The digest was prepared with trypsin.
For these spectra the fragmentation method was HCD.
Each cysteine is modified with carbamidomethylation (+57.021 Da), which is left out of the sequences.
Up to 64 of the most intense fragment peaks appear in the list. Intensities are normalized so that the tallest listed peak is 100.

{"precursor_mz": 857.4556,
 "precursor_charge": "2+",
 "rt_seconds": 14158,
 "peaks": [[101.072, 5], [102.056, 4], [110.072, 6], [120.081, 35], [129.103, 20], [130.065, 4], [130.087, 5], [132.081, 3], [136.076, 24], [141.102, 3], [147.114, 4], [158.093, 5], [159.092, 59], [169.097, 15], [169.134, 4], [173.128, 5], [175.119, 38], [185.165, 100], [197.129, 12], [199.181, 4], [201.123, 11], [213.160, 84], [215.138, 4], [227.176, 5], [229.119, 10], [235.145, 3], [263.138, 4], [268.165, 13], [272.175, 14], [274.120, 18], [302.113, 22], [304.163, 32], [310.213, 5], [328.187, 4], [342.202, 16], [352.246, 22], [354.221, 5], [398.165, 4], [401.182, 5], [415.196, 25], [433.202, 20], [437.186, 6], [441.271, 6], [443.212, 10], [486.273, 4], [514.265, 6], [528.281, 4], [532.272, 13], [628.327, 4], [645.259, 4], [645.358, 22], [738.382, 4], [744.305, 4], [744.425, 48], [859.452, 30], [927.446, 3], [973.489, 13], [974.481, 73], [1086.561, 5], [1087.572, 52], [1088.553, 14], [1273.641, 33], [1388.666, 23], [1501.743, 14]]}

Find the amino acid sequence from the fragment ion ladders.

With m/z 857.4556 and charge 2+, the precursor has a neutral mass of 1712.897 Da.

We read the y series from the C-terminus, starting from water plus a proton (19.018):
y1 175.119: +156.101 = R
y2 304.163: +129.044 = E
y3 433.202: +129.039 = E
y4 532.272: +99.070 = V
y5 645.358: +113.086 = L/I
y6 744.425: +99.067 = V
y7 859.452: +115.027 = D
y8 974.481: +115.029 = possibly D
y9 1087.572: +113.091 = L/I
y10 1273.641: +186.069 = W
y11 1388.666: +115.025 = D
y12 1501.743: +113.077 = L/I
Last y ion to whole peptide (MH+): 212.16 = a mass that would fit L/I + V

Reading from the N-terminal end, the b series starts at a proton (1.007):
b2 213.160: +212.153 = a mass that would fit L/I + V
b4 441.271: +228.111 = a mass that would fit D + L/I, or E + V, or M + P

Combined: <212.153>LDWL<115.029>DVLVEER. These steps give only the mass of each gap. L = Leu or Ile.

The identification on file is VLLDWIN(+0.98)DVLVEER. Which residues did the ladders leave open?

VL accounts for the 212.153 gap (calc. 212.152).
N(+0.98) accounts for the 115.029 gap (calc. 115.027).
The whole peptide comes to 1712.899 Da, against 1712.897 measured.

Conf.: 0.99
Peak identities: 185.17 a2 | 213.16 b2 | 974.48 y8 | 159.09 immonium W | 1087.57 y9 | 744.43 y6 | 175.12 y1 | 1273.64 y10 | 304.16 y2 | 859.45 y7 | 415.20 y3-H2O | 1388.67 y11 | 302.11 int(DW) | 645.36 y5 | 433.20 y3 | 274.12 int(DW-CO) | 342.20 int(LLD) | 1501.74 y12 | 532.27 y4 | 201.12 int(LD-CO) | 229.12 int(LD) | 443.21 int(IN(+0.98)DV) | 514.27 y4-H2O | 441.27 b4 | 227.18 int(LL) | 158.09 y1-NH3 | 102.06 immonium E | 528.28 int(LLDW) | 328.19 int(DVL) | 199.18 int(LL-CO) | 628.33 y5-NH3